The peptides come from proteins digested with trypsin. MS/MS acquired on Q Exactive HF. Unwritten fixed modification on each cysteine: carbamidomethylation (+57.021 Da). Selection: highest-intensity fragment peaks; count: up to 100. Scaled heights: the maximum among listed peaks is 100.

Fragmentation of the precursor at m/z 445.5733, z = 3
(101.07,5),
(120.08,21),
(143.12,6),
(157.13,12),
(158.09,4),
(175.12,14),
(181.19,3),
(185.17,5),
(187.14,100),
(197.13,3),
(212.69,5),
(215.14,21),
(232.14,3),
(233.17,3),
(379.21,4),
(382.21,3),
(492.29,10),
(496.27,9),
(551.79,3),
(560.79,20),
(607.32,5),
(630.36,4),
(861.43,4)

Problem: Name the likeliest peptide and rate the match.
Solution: TLELDRDLFGR (confidence 99%)

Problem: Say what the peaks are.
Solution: 120.08 is Imm-F | 158.09 is y(1)-NH3 | 175.12 is y(1) | 187.14 is a(2) | 197.13 is b(2)-H2O | 215.14 is b(2) | 232.14 is y(2) | 379.21 is y(3) | 382.21 is y(6)²⁺ | 492.29 is y(4) | 496.27 is y(8)²⁺ | 551.79 is y(9)-H2O²⁺ | 560.79 is y(9)²⁺ | 607.32 is y(5)

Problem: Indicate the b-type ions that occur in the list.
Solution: b2.